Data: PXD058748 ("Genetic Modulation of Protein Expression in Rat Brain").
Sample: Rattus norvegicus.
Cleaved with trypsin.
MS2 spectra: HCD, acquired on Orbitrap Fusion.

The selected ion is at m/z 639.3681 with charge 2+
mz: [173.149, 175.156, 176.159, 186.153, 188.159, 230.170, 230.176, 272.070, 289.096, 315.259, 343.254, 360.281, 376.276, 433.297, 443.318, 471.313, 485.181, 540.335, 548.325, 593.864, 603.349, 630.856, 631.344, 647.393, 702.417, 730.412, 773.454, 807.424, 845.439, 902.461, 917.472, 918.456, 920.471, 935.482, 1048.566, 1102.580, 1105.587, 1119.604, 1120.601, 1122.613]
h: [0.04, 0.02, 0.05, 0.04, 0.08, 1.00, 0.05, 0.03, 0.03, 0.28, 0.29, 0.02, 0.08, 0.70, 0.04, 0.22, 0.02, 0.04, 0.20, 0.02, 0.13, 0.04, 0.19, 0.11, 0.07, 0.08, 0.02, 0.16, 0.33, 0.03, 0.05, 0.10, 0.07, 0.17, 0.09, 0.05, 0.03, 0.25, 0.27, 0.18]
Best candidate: (tmt)-IQC(cam)VDGK(tmt), 0.99
PTMs: a TMT 6/10/11-plex tag on the N-terminus, carbamidomethylation on C3 and a TMT 6/10/11-plex tag on K7; Elemental formula: C49[13C]8H98N12[15N]2O16S; Calculated monoisotopic mass: 1276.7215 Da; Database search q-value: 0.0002; Observed mass: 1276.722 Da; Order taken from the database: none
Peak assignments: 230.17 = cleaved tag | 289.10 = int. QC(cam) | 315.26 = a1 | 343.25 = b1 | 376.28 = y1 | 433.30 = y2 | 443.32 = a2 | 471.31 = b2 | 548.33 = y3 | 603.35 = a3 | 630.86 = precursor-NH3++ | 631.34 = b3 | 647.39 = y4 | 702.42 = a4 | 730.41 = b4 | 807.42 = y5 | 845.44 = b5 | 902.46 = b6 | 917.47 = y6-H2O | 918.46 = y6-NH3 | 935.48 = y6